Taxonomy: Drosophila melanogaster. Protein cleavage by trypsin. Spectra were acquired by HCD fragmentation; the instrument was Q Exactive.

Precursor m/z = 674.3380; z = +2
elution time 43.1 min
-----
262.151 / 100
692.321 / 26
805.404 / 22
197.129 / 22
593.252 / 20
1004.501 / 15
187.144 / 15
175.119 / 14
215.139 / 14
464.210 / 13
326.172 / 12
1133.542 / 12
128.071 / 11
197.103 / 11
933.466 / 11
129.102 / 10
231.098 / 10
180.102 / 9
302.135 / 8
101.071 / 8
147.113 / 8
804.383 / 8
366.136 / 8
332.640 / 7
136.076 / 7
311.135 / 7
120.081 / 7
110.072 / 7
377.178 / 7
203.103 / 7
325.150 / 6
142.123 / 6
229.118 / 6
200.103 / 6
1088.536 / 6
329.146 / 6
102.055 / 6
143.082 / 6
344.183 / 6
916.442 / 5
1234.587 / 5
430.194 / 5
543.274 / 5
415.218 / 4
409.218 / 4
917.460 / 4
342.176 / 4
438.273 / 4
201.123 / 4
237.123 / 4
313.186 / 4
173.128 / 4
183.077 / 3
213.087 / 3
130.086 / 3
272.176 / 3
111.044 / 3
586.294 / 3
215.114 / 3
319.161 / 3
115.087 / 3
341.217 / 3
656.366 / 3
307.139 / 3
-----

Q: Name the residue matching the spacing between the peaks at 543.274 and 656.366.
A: The separation is 113.092, consistent with leucine or isoleucine (L/I) at residue mass 113.084.

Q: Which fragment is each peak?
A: 101.071 imm(Q), 102.055 imm(E), 175.119 y1, 187.144 a2, 197.129 b2-H2O, 200.103 internal AQ, 201.123 internal VE-CO, 203.103 internal TE-CO, 213.087 internal TE-H2O, 215.139 b2, 229.118 internal VE, 231.098 internal TE, 262.151 y2, 302.135 internal TEA, 311.135 internal EAQ-H2O, 313.186 internal AQL, 326.172 b3-H2O, 329.146 internal EAQ, 341.217 internal QLV, 344.183 b3, 377.178 y3, 415.218 b4, 430.194 internal TEAQ, 464.210 y4, 543.274 b5, 593.252 y5, 656.366 b6, 692.321 y6, 805.404 y7, 916.442 y8-NH3, 933.466 y8, 1004.501 y9, 1133.542 y10, 1234.587 y11

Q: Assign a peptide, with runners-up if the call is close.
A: ITEAQLVESN[+0.9840]SR (confidence 99%)

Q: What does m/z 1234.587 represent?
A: The peak at m/z 1234.587 belongs to y11, i.e. the last 11 residues (TEAQLVESNSR), charge 1+.

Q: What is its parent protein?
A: Retrovirus-related Env polyprotein from transposon gypsy (env, P10403), residues 148 to 159 (not unique: other genes encoding it, 1).

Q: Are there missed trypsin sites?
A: None present.